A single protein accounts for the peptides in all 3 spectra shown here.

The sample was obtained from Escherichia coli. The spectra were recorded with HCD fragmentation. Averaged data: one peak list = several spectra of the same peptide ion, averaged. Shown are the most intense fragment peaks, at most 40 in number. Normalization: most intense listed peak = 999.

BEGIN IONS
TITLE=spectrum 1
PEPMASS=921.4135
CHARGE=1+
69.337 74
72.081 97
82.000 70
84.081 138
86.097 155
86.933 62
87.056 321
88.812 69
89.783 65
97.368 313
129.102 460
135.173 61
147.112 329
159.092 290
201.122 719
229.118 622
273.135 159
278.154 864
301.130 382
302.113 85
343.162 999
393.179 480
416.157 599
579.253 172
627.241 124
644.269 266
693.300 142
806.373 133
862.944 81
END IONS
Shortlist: {"DINWDMK": 0.99}
Interpreted peaks:
147.112 y1
278.154 y2
393.179 y3
579.253 y4
693.300 y5
806.373 y6
229.118 b2
343.162 b3
644.269 b5
129.102 y1-H2O
627.241 b5-NH3
201.122 a2
273.135 int NW-CO
301.130 int NW
302.113 int WD
416.157 int NWD
84.081 imm K-NH3
86.097 imm L/I
87.056 imm N
159.092 imm W

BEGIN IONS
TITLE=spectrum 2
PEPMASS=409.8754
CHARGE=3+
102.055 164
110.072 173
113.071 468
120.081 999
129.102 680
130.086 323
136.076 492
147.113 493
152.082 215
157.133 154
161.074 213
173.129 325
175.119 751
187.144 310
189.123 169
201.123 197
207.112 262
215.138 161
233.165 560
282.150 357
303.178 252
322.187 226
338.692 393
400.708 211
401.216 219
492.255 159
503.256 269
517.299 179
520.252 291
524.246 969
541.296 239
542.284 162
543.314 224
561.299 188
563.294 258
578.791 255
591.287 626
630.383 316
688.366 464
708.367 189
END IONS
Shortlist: {"AYREALDSFR": 0.99}
Interpreted peaks:
175.119 y1
322.187 y2
524.246 y4
708.367 y6
578.791 y9^2+
520.252 b4
591.287 b5
207.112 a2
492.255 a4
563.294 a5
102.055 imm E
120.081 imm F
136.076 imm Y

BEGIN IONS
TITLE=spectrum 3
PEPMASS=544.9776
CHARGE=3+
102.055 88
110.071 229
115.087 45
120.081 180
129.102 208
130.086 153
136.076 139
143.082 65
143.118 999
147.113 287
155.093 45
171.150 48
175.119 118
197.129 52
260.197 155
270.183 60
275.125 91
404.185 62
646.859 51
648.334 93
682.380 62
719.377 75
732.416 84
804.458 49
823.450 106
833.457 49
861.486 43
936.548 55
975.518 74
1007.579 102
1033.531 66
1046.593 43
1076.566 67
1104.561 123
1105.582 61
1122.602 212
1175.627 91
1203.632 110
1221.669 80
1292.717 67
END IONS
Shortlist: {"AVVAAVDALGLLEEIK with a sodium ion in place of a proton (+21.982 Da) (unlocalised)": 0.99}
Interpreted peaks:
147.113 y1
260.197 y2
823.450 y7
936.548 y8
1007.579 y9
1122.602 y10
1221.669 y11
1292.717 y12
646.859 y12^2+
682.380 y13^2+
270.183 b3
129.102 y1-H2O
130.086 y1-NH3
1105.582 y10-NH3
143.118 a2
115.087 int AA-CO
143.082 int AA
102.055 imm E

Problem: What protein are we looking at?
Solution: Valine--tRNA ligase (valS, P07118).

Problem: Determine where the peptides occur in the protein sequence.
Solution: AVVAAVDALGLLEEIK (343-358), DINWDMK (627-633), AYREALDSFR (687-696).

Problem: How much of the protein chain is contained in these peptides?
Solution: The peptides cover 33 of the 951 residues, i.e. 3%.